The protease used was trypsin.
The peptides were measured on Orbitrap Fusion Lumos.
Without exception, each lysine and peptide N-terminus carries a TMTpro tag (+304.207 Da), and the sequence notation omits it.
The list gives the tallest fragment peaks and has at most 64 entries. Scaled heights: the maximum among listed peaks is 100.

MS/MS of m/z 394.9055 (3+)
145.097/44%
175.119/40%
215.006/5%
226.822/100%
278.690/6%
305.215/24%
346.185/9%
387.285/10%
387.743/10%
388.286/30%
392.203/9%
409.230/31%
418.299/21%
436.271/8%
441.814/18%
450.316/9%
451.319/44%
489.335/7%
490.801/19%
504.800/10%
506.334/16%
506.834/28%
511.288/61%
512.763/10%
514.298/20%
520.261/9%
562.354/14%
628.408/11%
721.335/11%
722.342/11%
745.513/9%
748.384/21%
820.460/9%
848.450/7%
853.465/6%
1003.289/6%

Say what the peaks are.
- y1+, 175.12
- y3+, 409.23
- b1+, 418.30
- b2+, 489.34
- b4++, 387.74
- b5++, 436.27
- b6++, 504.80
- y3-NH3+, 392.20
- y4-H2O+, 520.26
- y6-NH3+, 748.38
- b3-NH3+, 628.41
- intact tag, 305.22

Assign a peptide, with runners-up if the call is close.
LAREPHR (fairly confident)

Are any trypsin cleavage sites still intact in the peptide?
1 skipped, after R3.

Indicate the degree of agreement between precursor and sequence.
That is an error of -0.6 ppm, since the calculated m/z is 394.9057.

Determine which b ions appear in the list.
b1, b2, b4, b5 and b6.

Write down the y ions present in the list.
y1 and y3.